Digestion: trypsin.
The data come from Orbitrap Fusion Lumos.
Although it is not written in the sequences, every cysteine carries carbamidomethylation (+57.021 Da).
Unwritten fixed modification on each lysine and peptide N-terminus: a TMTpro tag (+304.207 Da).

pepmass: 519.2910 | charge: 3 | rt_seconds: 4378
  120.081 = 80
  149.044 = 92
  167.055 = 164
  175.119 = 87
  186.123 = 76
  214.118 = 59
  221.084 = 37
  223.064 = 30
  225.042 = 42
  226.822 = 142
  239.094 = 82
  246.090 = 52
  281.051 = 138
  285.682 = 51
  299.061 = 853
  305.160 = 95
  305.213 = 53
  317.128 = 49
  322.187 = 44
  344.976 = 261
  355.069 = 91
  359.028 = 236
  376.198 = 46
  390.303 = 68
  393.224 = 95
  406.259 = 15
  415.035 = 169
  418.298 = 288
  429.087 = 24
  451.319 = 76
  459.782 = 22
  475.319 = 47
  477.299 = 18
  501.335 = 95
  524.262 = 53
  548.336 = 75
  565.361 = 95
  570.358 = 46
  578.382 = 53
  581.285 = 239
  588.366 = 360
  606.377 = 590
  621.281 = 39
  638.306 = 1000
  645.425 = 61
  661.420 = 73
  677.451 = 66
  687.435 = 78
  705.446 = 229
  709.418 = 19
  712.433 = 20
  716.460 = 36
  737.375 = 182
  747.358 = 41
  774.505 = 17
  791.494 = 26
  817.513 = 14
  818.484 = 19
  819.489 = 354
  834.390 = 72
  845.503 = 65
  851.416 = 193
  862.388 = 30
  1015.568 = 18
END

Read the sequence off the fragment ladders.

The precursor sits at m/z 519.2910 with charge 3+, so the neutral mass is 1554.851 Da.

y series, C-terminal residue first, counted from water plus a proton (19.018):
y1 175.119: +156.101 = R
y2 322.187: +147.068 = F
y3 393.224: +71.037 = A
y4 524.262: +131.038 = M
y5 581.285: +57.023 = G
y6 638.306: +57.021 = G
y7 737.375: +99.069 = V
y8 851.416: +114.041 = N
The gap from the last y ion to the whole peptide (MH+) is 704.44, which corresponds to a gap, left open

We read the b series from the N-terminus, starting from a proton (1.007):
b1 418.298: +417.291 = L/I with the terminal +304.21
b3 606.377: +188.079 = maybe G + M, or S + T; order not shown
b4 705.446: +99.069 = V
b5 819.489: +114.043 = N

The steps fix L[188.079]VNVGGMAFR, where a mass stands for residues that they leave open. Any L could be I.

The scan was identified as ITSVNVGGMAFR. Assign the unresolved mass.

TS accounts for the 188.079 gap (calc. 188.080).
Total: 1554.851 Da calculated, 1554.851 Da from the precursor.

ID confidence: 99%
Peaks accounted for: 120.08 (immonium F) | 175.12 (y1) | 186.12 (internal VN-CO) | 214.12 (internal VN) | 246.09 (internal GGM) | 305.16 (y2-NH3) | 305.21 (cleaved tag) | 317.13 (internal GGMA) | 322.19 (y2) | 376.20 (y3-NH3) | 390.30 (a1) | 393.22 (y3) | 418.30 (b1) | 501.34 (b2-H2O) | 524.26 (y4) | 578.38 (a3) | 581.29 (y5) | 588.37 (b3-H2O) | 606.38 (b3) | 621.28 (y6-NH3) | 638.31 (y6) | 677.45 (a4) | 687.44 (b4-H2O) | 705.45 (b4) | 737.38 (y7) | 791.49 (a5) | 819.49 (b5) | 834.39 (y8-NH3) | 851.42 (y8) | 1015.57 (b8-NH3)